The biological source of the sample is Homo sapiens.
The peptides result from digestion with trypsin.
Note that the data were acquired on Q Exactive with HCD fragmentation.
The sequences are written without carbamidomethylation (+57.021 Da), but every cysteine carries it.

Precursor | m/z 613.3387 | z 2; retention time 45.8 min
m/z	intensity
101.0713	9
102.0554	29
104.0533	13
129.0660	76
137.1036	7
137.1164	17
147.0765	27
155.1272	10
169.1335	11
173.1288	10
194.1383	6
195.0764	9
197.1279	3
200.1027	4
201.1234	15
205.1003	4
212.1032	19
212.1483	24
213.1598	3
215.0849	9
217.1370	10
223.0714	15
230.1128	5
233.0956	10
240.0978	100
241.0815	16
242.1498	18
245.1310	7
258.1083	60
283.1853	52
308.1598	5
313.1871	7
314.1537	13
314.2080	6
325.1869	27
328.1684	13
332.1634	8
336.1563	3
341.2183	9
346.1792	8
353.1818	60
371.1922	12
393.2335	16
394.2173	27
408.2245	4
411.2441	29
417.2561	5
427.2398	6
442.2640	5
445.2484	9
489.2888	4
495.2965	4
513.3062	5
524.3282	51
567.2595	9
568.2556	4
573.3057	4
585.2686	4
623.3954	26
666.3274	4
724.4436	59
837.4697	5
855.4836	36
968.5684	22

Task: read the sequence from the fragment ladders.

Precursor m/z 613.3387 at 2+ works out to 1224.663 Da neutral mass.

The y series goes from the C-terminus, and its starting value is water plus a proton (19.018):
y1 155.1272: +136.1094 = K(+8.01)
y2 212.1483: +57.0211 = G
y3 283.1853: +71.0370 = A
y4 411.2441: +128.0588 = Q
y5 524.3282: +113.0841 = L/I
y6 623.3954: +99.0672 = V
y7 724.4436: +101.0482 = T
y8 855.4836: +131.0400 = M
y9 968.5684: +113.0848 = L/I
Subtracting the last y ion from MH+: 257.10 = a gap (could be A + W, or C(+57.02) + P, or E + Q, in either order)

Reading from the N-terminal end, the b series starts at a proton (1.007):
b2 258.1083: +257.1010 = a gap (could be A + W, or C(+57.02) + P, or E + Q, in either order)
b3 371.1922: +113.0839 = L/I

That gives <257.1010>LMTVLQAGK[+8.0142]; these steps do not settle the rest. Any L could be I.

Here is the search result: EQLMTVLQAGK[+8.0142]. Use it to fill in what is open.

257.1010: EQ, 257.101 by calculation
Peptide mass: 1224.663 Da (calculated).

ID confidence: very strong, 99%
Ions assigned: [(101.0713, "imm. Q"), (102.0554, "a1"), (104.0533, "imm. M"), (129.0660, "internal-AG"), (137.1164, "y1-H2O"), (155.1272, "y1"), (173.1288, "internal-TV-CO"), (194.1383, "y2-H2O"), (200.1027, "internal-QA"), (201.1234, "internal-TV"), (205.1003, "internal-MT-CO"), (212.1483, "y2"), (213.1598, "internal-VL"), (215.0849, "internal-MT-H2O"), (217.1370, "internal-LM-CO"), (230.1128, "a2"), (233.0956, "internal-MT"), (240.0978, "b2-H2O"), (241.0815, "b2-NH3"), (242.1498, "internal-QL"), (245.1310, "internal-LM"), (258.1083, "b2"), (283.1853, "y3"), (313.1871, "internal-LQA"), (314.1537, "internal-MTV-H2O"), (314.2080, "internal-TVL"), (328.1684, "internal-LMT-H2O"), (332.1634, "internal-MTV"), (341.2183, "internal-VLQ"), (346.1792, "internal-LMT"), (353.1818, "b3-H2O"), (371.1922, "b3"), (393.2335, "y4-H2O"), (394.2173, "y4-NH3"), (411.2441, "y4"), (442.2640, "internal-TVLQ"), (445.2484, "internal-LMTV"), (524.3282, "y5"), (585.2686, "b5-H2O"), (623.3954, "y6"), (724.4436, "y7"), (837.4697, "y8-H2O"), (855.4836, "y8"), (968.5684, "y9")]